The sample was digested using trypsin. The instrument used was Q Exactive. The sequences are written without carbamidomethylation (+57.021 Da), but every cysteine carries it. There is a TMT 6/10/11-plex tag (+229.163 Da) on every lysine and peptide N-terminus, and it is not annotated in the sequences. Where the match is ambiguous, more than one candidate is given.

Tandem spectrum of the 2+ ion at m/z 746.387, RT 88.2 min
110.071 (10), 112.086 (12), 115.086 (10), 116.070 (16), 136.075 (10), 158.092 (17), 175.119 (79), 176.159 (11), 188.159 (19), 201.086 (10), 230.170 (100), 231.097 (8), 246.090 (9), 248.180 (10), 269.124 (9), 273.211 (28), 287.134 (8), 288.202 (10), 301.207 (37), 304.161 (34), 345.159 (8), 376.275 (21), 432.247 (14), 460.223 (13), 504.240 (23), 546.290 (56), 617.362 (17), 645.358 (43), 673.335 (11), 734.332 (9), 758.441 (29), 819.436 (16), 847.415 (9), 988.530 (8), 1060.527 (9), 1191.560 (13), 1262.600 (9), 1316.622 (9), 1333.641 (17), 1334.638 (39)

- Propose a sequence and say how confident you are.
  AMNVLTEAEER, 99%

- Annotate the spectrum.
  112.086 is imm(R-NH3) | 158.092 is y1-NH3 | 175.119 is y1 | 201.086 is int EA | 230.170 is cleaved tag | 231.097 is int TE | 246.090 is int MN | 273.211 is a1 | 287.134 is y2-NH3 | 301.207 is b1 | 304.161 is y2 | 345.159 is int MNV | 432.247 is b2 | 504.240 is y4 | 546.290 is b3 | 617.362 is a4 | 645.358 is b4 | 734.332 is y6 | 758.441 is b5 | 847.415 is y7 | 988.530 is b7 | 1060.527 is y9 | 1191.560 is y10

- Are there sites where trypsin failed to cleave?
  Zero.

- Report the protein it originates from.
  Structural maintenance of chromosomes protein 2 (SMC2, O95347), residues 987 to 997.

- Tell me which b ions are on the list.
  b1, b2, b3, b4, b5 and b7.

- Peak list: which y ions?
  y1, y2, y4, y6, y7, y9 and y10.